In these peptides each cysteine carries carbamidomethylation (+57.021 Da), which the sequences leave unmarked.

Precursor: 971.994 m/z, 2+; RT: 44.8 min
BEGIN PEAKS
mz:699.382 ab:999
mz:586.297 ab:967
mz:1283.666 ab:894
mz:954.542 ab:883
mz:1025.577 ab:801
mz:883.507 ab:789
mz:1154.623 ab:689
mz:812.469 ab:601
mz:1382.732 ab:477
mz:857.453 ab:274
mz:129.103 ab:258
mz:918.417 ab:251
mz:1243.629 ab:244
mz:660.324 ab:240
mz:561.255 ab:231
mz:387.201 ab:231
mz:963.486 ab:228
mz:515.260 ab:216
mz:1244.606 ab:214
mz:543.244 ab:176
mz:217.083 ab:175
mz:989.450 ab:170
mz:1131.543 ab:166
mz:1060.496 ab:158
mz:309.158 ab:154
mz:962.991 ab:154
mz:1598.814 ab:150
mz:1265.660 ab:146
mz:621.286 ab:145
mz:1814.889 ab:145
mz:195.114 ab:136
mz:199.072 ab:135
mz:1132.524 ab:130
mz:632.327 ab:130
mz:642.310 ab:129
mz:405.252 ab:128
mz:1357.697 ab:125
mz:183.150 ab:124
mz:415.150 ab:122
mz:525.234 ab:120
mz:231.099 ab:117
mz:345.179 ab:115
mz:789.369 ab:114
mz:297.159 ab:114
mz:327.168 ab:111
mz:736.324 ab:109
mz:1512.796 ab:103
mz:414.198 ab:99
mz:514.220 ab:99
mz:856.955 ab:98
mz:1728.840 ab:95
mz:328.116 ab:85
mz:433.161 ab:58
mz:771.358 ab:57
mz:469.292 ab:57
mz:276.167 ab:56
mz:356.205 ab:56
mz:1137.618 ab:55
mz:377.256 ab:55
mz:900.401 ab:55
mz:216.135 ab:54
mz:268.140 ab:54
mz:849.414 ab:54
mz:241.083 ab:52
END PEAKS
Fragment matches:
  231.099 y2+
  387.201 y3+
  515.260 y4+
  586.297 y5+
  699.382 y6+
  812.469 y7+
  883.507 y8+
  954.542 y9+
  1025.577 y10+
  1154.623 y11+
  1283.666 y12+
  1382.732 y13+
  1598.814 y15+
  1814.889 y17+
  216.135 b2+
  345.179 b3+
  561.255 b5+
  660.324 b6+
  789.369 b7+
  918.417 b8+
  989.450 b9+
  1060.496 b10+
  1244.606 b12+
  1357.697 b13+
  856.955 b16++
  1265.660 y12-H2O+
  327.168 b3-H2O+
  414.198 b4-H2O+
  543.244 b5-H2O+
  642.310 b6-H2O+
  771.358 b7-H2O+
  900.401 b8-H2O+
  632.327 a6+
  962.991 parent-H2O++
  963.486 parent-NH3++
  199.072 SE-H2O internal
  217.083 SE internal
  356.205 AQR internal
  433.161 SESE internal
  469.292 IAQR internal
Potential peptides: {"KSESEVEEAAAIIAQRPD": 0.99}
Modified residues: none
Elemental formula: C81H135N23O32
Explained intensity: 80%
Protein: Drebrin (DBN1, Q16643)
Location: 271-288
Organism: Homo sapiens
Neutral mass: 1941.973 Da
Residues the ladder does not order: S4-E5, P17-D18

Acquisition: The sample material stems from Homo sapiens. Fragmented by HCD.